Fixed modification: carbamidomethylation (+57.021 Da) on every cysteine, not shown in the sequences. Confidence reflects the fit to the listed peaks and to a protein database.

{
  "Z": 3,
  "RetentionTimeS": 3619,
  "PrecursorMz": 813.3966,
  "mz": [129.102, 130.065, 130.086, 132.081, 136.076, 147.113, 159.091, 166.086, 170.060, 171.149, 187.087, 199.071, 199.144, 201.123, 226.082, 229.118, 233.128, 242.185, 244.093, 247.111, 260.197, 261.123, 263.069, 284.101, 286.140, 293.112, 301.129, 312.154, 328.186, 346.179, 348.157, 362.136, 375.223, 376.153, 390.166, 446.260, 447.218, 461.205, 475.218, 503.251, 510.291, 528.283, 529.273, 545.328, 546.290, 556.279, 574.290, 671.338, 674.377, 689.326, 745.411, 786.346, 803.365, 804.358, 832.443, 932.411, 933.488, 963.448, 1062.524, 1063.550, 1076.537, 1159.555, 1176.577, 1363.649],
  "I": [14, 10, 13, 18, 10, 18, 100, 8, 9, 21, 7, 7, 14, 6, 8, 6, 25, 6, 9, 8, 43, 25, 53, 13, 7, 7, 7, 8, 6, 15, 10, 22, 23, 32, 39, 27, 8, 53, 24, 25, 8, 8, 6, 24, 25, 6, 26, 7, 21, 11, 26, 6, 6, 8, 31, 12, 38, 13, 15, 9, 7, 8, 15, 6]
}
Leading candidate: VVM[Oxidation]DIPYELWNETSAEVADLK, near certain
Molecular formula: C109H168N24O37S
Calculated monoisotopic mass: 2437.1723 Da
Matched intensity: 83%
Observed mass: 2437.168 Da
Order not fixed by the main ion series: Y7-E8
Explained peaks: 129.102 y1-H2O+, 130.086 y1-NH3+, 136.076 imm Y, 147.113 y1+, 159.091 imm W, 171.149 a2+, 199.144 b2+, 201.123 int DI-CO, 226.082 int NE-H2O, 229.118 int DI, 233.128 int PY-CO, 242.185 y2-H2O+, 244.093 int NE, 247.111 int VM[Oxidation], 260.197 y2+, 261.123 int PY, 263.069 int M[Oxidation]D, 286.140 int VAD, 293.112 int YE, 301.129 int WN, 346.179 b3+, 362.136 int VM[Oxidation]D, 375.223 y3+, 376.153 int M[Oxidation]DI, 390.166 int PYE, 446.260 y4+, 461.205 b4+, 475.218 int VM[Oxidation]DI, 503.251 int IPYE, 510.291 b5-CH4SO+, 545.328 y5+, 556.279 b5-H2O+, 574.290 b5+, 671.338 b6+, 674.377 y6+, 689.326 int PYELW, 745.411 y7+, 832.443 y8+, 933.488 y9+, 963.448 b8+, 1062.524 y10+, 1076.537 b9+, 1159.555 y11-NH3+, 1176.577 y11+

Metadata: Sample source (organism): Homo sapiens. Protease used: trypsin. Fragmented by HCD.